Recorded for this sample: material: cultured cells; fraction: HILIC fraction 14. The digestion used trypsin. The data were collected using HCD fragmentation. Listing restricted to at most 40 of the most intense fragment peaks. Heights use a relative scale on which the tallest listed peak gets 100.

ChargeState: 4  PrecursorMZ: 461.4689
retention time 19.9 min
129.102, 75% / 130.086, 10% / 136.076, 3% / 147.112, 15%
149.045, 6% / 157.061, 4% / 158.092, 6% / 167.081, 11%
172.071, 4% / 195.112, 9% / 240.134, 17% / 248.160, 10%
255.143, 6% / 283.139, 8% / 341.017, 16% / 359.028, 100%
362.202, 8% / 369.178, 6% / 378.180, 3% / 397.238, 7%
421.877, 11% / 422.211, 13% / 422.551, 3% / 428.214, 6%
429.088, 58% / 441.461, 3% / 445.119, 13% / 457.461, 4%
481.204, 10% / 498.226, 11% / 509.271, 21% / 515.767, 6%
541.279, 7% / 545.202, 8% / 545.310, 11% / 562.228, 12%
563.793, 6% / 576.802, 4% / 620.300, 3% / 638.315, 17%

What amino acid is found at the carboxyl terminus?
Lysine (K).

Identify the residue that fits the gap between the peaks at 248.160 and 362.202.
Subtraction gives 114.042, which matches the residue mass of asparagine (N) (114.043).

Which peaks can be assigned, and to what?
147.112 is y1; 248.160 is y2; 362.202 is y3; 509.271 is y4; 255.143 is y4²⁺; 638.315 is y5; 576.802 is y9²⁺; 562.228 is b5; 129.102 is y1-H2O; 130.086 is y1-NH3; 620.300 is y5-H2O; 283.139 is b3-NH3; 545.202 is b5-NH3

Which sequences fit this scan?
KGNM[Oxidation]DEKEEKEFNTK
Reliability: almost certain, 99%
Not ruled out: -

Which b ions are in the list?
b5.

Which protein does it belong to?
Zinc finger protein 638 (ZNF638, Q14966), residues 1304 to 1318.